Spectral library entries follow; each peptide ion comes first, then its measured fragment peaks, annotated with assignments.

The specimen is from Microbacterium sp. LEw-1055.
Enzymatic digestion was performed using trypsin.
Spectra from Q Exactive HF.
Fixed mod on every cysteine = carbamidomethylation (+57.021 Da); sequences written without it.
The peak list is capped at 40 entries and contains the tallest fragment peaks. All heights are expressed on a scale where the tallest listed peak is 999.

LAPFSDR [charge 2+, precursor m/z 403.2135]
63.266=26
70.066=999 P immonium
72.081=161
74.061=111
83.061=37
84.081=108
86.097=558 L/I immonium
100.076=216
110.072=30
112.087=49 R-NH3 immonium
120.081=201 F immonium
127.087=38
129.102=30
130.065=38
145.097=96
147.112=30
155.082=40
157.133=138 a2
158.091=32 y1-NH3
173.093=35
175.119=280 y1
183.148=111
185.129=44 b2
200.141=29
217.134=120
218.150=144
377.177=153 y3
428.284=97
524.244=165 y4
621.293=34 y5
Assignment confidence: strong

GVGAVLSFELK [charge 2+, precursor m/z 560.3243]
84.045=43 E-H2O immonium
84.081=67 K-NH3 immonium
86.097=361 L/I immonium
102.055=42 E immonium
120.081=52 F immonium
129.102=999 a2
147.112=75 y1
157.097=272 b2
175.119=63
183.112=159
213.641=54
214.118=283 b3
228.134=83 int. VGA
257.160=68 a4
260.196=76 y2
277.119=48 int. FE
285.155=55 b4
529.308=60
623.337=76 y5
736.420=136 y6
963.546=56 y9
Assignment confidence: very strong

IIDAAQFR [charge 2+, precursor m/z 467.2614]
70.066=90
72.082=33
84.081=24
86.092=34
86.097=999 L/I immonium
136.284=25
158.093=27 y1-NH3
175.119=39 y1
199.180=252 a2
322.184=27 y2
592.318=84 y5
707.346=124 y6
Assignment confidence: strong
Runners-up: ILDAAQFR [very weak]